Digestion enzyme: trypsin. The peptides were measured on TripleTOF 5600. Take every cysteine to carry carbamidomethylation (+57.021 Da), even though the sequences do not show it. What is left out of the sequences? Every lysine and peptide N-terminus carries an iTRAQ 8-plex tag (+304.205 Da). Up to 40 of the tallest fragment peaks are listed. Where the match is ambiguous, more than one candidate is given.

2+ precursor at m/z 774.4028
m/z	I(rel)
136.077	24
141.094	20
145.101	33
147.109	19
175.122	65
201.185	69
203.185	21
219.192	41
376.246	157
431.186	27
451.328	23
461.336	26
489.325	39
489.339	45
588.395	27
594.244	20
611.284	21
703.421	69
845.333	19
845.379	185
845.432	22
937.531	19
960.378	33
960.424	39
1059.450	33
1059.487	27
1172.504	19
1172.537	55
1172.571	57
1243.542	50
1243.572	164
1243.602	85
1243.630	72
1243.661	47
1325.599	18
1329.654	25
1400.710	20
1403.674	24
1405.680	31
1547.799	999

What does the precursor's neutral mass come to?
Applying (m/z − 1.00728) × 2 yields 1546.791 Da.

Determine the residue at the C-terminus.
R = arginine.

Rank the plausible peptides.
ALVDSFYGTDR
Match probability: 0.99

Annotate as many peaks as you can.
imm(Y) at 136.08, y1 at 175.12, b1 at 376.25, y4-17 at 431.19, a2 at 461.34, b2 at 489.34, b3 at 588.40, y5-17 at 594.24, y5 at 611.28, b4 at 703.42, y7 at 845.38, b6 at 937.53, y8 at 960.42, y9 at 1059.49, y10 at 1172.57

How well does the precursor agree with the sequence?
Since the calculated m/z is 774.4040, the error works out to -1.5 ppm.

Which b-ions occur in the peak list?
b1, b2, b3, b4 and b6.